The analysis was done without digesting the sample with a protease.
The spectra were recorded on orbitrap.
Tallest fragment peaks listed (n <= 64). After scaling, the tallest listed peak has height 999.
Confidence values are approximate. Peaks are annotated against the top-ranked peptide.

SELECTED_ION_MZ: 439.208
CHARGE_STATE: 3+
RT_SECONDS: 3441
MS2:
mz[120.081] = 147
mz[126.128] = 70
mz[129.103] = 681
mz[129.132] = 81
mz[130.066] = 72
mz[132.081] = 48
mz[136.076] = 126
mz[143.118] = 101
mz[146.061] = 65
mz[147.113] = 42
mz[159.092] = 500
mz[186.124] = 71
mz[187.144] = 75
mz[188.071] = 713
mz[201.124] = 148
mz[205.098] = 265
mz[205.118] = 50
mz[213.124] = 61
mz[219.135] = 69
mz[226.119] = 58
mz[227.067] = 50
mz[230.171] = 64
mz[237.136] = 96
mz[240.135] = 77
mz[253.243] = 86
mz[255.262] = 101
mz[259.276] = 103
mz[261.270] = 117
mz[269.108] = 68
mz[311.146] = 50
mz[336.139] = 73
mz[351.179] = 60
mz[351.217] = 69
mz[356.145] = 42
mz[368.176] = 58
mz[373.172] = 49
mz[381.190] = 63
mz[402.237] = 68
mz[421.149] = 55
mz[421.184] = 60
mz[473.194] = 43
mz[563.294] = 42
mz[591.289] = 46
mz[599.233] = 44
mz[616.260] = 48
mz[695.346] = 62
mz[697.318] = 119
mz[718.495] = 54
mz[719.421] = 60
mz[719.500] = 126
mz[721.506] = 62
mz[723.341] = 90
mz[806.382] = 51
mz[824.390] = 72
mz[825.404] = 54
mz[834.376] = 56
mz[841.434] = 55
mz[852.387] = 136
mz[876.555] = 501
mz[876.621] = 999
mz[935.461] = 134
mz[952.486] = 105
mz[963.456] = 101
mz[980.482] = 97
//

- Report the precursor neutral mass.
  Taking the proton mass 1.00728 off the m/z and then multiplying by 3 gives 1314.602 Da.

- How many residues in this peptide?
  Residue count: 10.

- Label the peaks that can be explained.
  205.10 y1 | 336.14 y2 | 473.19 y3 | 373.17 b3 | 616.26 b5 | 980.48 b8 | 240.14 b2-H2O | 356.15 b3-NH3 | 599.23 b5-NH3 | 963.46 b8-NH3 | 952.49 a8 | 159.09 imm. W

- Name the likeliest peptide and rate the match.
  * KEDQDKVHMW: secure, 99%